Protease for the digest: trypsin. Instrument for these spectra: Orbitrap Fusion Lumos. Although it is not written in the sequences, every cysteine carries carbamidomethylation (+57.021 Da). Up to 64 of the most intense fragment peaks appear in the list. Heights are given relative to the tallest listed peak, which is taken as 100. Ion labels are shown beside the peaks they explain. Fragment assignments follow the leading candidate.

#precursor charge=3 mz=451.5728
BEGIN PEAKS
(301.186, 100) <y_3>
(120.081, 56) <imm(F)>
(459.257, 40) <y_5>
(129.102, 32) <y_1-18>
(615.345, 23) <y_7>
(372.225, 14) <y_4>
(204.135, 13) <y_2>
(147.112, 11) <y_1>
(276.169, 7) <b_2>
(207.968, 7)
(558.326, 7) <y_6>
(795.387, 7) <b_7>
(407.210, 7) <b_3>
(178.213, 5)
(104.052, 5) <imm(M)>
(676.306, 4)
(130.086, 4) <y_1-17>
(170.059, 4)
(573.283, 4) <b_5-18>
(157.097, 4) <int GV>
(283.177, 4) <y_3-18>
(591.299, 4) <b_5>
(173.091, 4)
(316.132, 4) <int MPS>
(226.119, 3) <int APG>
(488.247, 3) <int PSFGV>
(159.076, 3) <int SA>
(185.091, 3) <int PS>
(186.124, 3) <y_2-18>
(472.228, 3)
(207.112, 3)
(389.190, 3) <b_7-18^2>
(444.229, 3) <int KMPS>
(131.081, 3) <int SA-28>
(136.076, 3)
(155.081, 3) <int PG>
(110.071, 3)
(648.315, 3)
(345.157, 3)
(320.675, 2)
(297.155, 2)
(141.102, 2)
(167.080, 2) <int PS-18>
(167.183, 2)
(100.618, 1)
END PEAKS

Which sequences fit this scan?
FKMPSFGVSAPGK 99%

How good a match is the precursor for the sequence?
A theoretical m/z of 451.5726 puts the error at +0.5 ppm.

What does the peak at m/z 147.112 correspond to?
m/z 147.112 is identified as y_1, representing the last residue (K), charge 1+.